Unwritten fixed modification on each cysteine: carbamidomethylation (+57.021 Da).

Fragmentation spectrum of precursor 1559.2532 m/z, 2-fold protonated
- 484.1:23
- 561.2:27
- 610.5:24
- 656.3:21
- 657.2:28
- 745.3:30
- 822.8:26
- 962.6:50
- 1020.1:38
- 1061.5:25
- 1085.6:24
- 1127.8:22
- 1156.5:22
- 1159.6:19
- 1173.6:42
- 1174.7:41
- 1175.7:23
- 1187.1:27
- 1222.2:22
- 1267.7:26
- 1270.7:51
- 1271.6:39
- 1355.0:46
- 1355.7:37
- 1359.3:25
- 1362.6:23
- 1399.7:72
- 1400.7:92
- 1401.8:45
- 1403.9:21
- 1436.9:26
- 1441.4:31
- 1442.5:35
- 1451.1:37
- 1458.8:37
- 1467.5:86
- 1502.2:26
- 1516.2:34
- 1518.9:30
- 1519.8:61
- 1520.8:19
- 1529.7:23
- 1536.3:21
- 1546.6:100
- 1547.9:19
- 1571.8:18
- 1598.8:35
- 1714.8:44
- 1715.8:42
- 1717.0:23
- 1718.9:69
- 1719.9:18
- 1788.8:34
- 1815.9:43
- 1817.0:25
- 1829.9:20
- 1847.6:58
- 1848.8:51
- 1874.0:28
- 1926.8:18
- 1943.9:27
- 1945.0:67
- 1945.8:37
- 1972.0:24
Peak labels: y5 at 561.2, y9 at 962.6, y10 at 1061.5, a9 at 1127.8, y11-H2O at 1156.5, b10 at 1270.7, b10+i at 1271.6, y23^2 at 1362.6, b11 at 1399.7, y13 at 1403.9, y25^2 at 1467.5, b12-NH3 at 1529.7, b12 at 1546.6, y15 at 1571.8, b14 at 1714.8, b14+i at 1715.8, y16 at 1718.9, y16+i at 1719.9, b15 at 1815.9, b15+i at 1817.0, y17-H2O at 1829.9, y17 at 1847.6, b16-NH3 at 1926.8, b16 at 1943.9
Peptide: SPPLYMYFRDEFPATQLVSQADVEDAK (confidence 99%)
Elemental formula: C141H209N33O45S | Theoretical neutral mass: 3116.4801 Da | Mass error: +3.8 ppm | Share of listed intensity explained: 41% | Cleavages seen: 11 of 26 | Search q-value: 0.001 | Source protein: Large ribosomal subunit protein uL3m (Tb03.5L5.850, Q580R4) | Species: Trypanosoma brucei | Observed mass: 3116.492 Da | Residues whose order the peaks leave open: S1-P2, P3-L4, Y5-D10, P13-A14, S19-D22, V23-K27

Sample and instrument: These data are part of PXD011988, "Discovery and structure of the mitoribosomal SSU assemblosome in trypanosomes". Species sampled: Trypanosoma brucei brucei TREU927. Proteolysis was carried out with trypsin. Mass spectrometer: LTQ Orbitrap Elite. Fragments were measured at unit resolution, so match them within 0.5 m/z.